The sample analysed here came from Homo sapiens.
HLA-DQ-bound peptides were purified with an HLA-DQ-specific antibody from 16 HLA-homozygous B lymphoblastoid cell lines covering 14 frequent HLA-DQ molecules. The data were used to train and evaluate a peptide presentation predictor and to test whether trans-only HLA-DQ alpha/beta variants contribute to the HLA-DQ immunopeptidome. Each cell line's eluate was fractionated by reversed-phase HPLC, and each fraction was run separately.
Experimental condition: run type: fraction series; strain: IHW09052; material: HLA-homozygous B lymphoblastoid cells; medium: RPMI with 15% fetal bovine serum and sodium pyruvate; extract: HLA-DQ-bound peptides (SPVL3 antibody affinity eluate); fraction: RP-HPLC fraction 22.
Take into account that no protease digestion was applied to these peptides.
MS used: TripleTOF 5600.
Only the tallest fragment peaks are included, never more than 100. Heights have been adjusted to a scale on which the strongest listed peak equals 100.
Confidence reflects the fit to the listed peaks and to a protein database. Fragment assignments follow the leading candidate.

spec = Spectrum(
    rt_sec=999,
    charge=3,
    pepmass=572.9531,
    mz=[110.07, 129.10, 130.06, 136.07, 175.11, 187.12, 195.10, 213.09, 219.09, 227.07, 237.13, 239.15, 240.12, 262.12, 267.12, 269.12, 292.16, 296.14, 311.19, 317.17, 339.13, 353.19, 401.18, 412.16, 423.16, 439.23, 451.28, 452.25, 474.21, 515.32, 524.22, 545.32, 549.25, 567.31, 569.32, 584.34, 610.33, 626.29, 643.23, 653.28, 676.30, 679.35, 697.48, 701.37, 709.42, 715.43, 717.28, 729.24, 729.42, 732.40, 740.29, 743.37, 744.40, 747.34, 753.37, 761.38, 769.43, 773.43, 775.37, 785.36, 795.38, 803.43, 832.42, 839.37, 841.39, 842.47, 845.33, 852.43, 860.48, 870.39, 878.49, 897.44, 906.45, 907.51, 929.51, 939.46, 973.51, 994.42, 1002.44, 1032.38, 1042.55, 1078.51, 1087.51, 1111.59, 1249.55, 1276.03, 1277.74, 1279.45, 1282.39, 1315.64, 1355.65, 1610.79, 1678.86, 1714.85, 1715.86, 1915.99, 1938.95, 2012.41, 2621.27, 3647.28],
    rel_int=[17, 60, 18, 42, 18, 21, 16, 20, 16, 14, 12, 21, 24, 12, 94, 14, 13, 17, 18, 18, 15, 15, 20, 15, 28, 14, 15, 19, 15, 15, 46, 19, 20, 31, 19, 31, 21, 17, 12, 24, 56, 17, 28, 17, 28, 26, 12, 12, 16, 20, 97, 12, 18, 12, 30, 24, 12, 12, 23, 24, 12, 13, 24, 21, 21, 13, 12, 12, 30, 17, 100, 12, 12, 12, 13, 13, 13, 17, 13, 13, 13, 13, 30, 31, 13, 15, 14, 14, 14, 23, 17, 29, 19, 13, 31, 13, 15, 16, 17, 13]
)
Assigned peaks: immonium Y = 136.07, b(5) = 515.32, y(4) = 524.22, y(9)-H2O²⁺ = 549.25, b(6)-H2O = 584.34, b(7) = 715.43, y(6) = 740.29, y(7)-CH4SO = 775.37, y(7) = 839.37, b(8)-H2O = 860.48, b(8) = 878.49, y(8) = 1002.44, y(11) = 1315.64
First choice: KSSVISIYVSESM[Oxidation]DR, 90%
Mods: oxidation on M13
Matched intensity: 23%
Bond coverage: 6 of 14
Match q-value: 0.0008
Source protein: Desmoglein-2 (DSG2, Q14126)
Taxon: Homo sapiens